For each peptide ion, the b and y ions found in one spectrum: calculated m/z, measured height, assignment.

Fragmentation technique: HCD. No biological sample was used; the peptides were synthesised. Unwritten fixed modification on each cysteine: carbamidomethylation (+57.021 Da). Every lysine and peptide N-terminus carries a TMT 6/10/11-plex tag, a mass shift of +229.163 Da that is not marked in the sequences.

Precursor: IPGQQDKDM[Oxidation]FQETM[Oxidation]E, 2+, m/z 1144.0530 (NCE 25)
-----
m/z 295.10 intensidad 200 y2
m/z 343.25 intensidad 9999 b1
m/z 396.14 intensidad 400 y3
m/z 440.31 intensidad 200 b2
m/z 497.33 intensidad 100 b3
m/z 525.19 intensidad 100 y4
m/z 625.39 intensidad 300 b4
m/z 653.24 intensidad 300 y5
m/z 670.88 intensidad 1400 b8 2+
m/z 744.40 intensidad 200 b9 2+
m/z 753.45 intensidad 300 b5
m/z 800.31 intensidad 200 y6
m/z 817.93 intensidad 400 b10 2+
m/z 868.47 intensidad 1999 b6
m/z 881.96 intensidad 1200 b11 2+
m/z 946.48 intensidad 2099 b12 2+
m/z 947.35 intensidad 700 y7
m/z 972.93 intensidad 5898 y14 2+
m/z 997.01 intensidad 1100 b13 2+
m/z 1070.53 intensidad 1500 b14 2+
m/z 1225.73 intensidad 100 b7
m/z 1340.76 intensidad 600 b8
m/z 1419.63 intensidad 400 y9
m/z 1944.85 intensidad 200 y14
-----

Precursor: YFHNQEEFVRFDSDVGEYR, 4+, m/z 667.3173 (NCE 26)
-----
m/z 338.18 intensidad 7499 y2
m/z 339.18 intensidad 5000 b3 2+
m/z 396.21 intensidad 7499 b4 2+
m/z 460.23 intensidad 5000 b5 2+
m/z 524.76 intensidad 5000 b6 2+
m/z 540.30 intensidad 2500 b2
m/z 614.63 intensidad 2500 b12 3+
m/z 623.31 intensidad 5000 y5
m/z 662.81 intensidad 9999 b8 2+
m/z 677.36 intensidad 5000 b3
m/z 681.98 intensidad 7499 b14 3+
m/z 745.36 intensidad 2500 y12 2+
m/z 777.03 intensidad 7499 b17 3+
m/z 809.88 intensidad 5000 y13 2+
m/z 825.37 intensidad 2500 y7
m/z 874.40 intensidad 9999 y14 2+
m/z 938.43 intensidad 2500 y15 2+
m/z 995.45 intensidad 2500 y16 2+
-----

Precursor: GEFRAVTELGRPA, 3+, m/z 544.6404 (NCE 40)
-----
m/z 172.11 intensidad 900 y3 2+
m/z 187.11 intensidad 9999 y2
m/z 287.19 intensidad 600 b1
m/z 343.21 intensidad 400 y3
m/z 360.21 intensidad 3601 b4 2+
m/z 395.72 intensidad 500 b5 2+
m/z 400.23 intensidad 1600 y4
m/z 416.23 intensidad 6401 b2
m/z 445.26 intensidad 800 b6 2+
m/z 495.78 intensidad 1000 b7 2+
m/z 513.31 intensidad 4499 y5
m/z 560.30 intensidad 6401 b8 2+
m/z 563.30 intensidad 1800 b3
m/z 608.84 intensidad 5000 y11 2+
m/z 616.85 intensidad 1400 b9 2+
m/z 642.36 intensidad 2099 y6
m/z 645.36 intensidad 3300 b10 2+
m/z 673.36 intensidad 300 y12 2+
m/z 743.40 intensidad 5000 y7
m/z 842.47 intensidad 1999 y8
m/z 913.51 intensidad 2099 y9
-----

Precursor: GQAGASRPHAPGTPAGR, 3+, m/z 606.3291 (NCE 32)
-----
m/z 175.12 intensidad 9999 y1
m/z 232.14 intensidad 500 y2
m/z 287.19 intensidad 1000 b1
m/z 400.23 intensidad 1500 y4
m/z 415.25 intensidad 1999 b2
m/z 429.24 intensidad 3798 b7 2+
m/z 480.75 intensidad 800 y10 2+
m/z 486.29 intensidad 1000 b3
m/z 501.28 intensidad 600 y5
m/z 543.31 intensidad 1400 b4
m/z 546.30 intensidad 1400 b9 2+
m/z 558.30 intensidad 900 y6
m/z 581.82 intensidad 2800 b10 2+
m/z 614.35 intensidad 2400 b5
m/z 655.35 intensidad 9301 y7
m/z 658.85 intensidad 1200 b12 2+
m/z 666.35 intensidad 800 y14 2+
m/z 701.38 intensidad 2099 b6
m/z 701.87 intensidad 1600 y15 2+
m/z 709.38 intensidad 2199 b13 2+
m/z 726.39 intensidad 3300 y8
m/z 793.42 intensidad 1000 b15 2+
m/z 821.93 intensidad 2300 b16 2+
m/z 863.45 intensidad 1000 y9
m/z 960.50 intensidad 6098 y10
-----

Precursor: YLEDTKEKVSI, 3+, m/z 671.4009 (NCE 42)
-----
m/z 219.13 intensidad 400 y2
m/z 393.23 intensidad 9101 b1
m/z 506.32 intensidad 3200 b2
m/z 581.38 intensidad 300 y6 2+
m/z 604.85 intensidad 700 b6 2+
m/z 631.91 intensidad 7499 y7 2+
m/z 635.36 intensidad 3000 b3
m/z 669.37 intensidad 1999 b7 2+
m/z 675.46 intensidad 2800 y4
m/z 689.42 intensidad 1300 y8 2+
m/z 750.39 intensidad 9999 b4
m/z 753.94 intensidad 1899 y9 2+
m/z 804.50 intensidad 2500 y5
m/z 810.48 intensidad 2199 y10 2+
m/z 851.43 intensidad 900 b5
-----

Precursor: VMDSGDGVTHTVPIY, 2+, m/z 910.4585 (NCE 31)
-----
m/z 182.08 intensidad 227 y1
m/z 295.17 intensidad 1136 y2
m/z 329.24 intensidad 4318 b1
m/z 392.22 intensidad 5454 y3
m/z 460.28 intensidad 682 b2
m/z 491.29 intensidad 909 y4
m/z 575.31 intensidad 4091 b3
m/z 614.80 intensidad 6137 b10 2+
m/z 662.34 intensidad 682 b4
m/z 665.32 intensidad 9999 b11 2+
m/z 714.85 intensidad 2500 b12 2+
m/z 719.36 intensidad 682 b5
m/z 834.39 intensidad 4545 b6
m/z 891.41 intensidad 2954 b7
m/z 990.48 intensidad 4545 b8
m/z 1091.52 intensidad 5000 b9
m/z 1228.58 intensidad 682 b10
m/z 1329.63 intensidad 454 b11
-----

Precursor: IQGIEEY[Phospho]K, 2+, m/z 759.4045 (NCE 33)
-----
m/z 343.25 intensidad 9999 b1
m/z 376.28 intensidad 3701 y1
m/z 471.31 intensidad 6601 b2
m/z 528.33 intensidad 2800 b3
m/z 588.28 intensidad 600 y7 2+
m/z 619.31 intensidad 2500 y2
m/z 641.42 intensidad 4299 b4
m/z 748.35 intensidad 1800 y3
m/z 770.46 intensidad 3100 b5
m/z 877.39 intensidad 1500 y4
m/z 899.50 intensidad 2500 b6
m/z 990.47 intensidad 1400 y5
m/z 1047.50 intensidad 5297 y6
m/z 1175.55 intensidad 700 y7
-----

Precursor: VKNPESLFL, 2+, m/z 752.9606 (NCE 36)
-----
m/z 132.10 intensidad 100 y1
m/z 279.17 intensidad 900 y2
m/z 329.24 intensidad 400 b1
m/z 449.30 intensidad 200 b4 2+
m/z 513.82 intensidad 5000 b5 2+
m/z 557.34 intensidad 9999 b6 2+
m/z 613.88 intensidad 6000 b7 2+
m/z 686.50 intensidad 400 b2
m/z 687.41 intensidad 2099 b8 2+
m/z 705.38 intensidad 100 y6
m/z 800.54 intensidad 800 b3
m/z 1026.63 intensidad 300 b5
m/z 1113.67 intensidad 600 b6
m/z 1176.68 intensidad 300 y8
m/z 1226.75 intensidad 200 b7
-----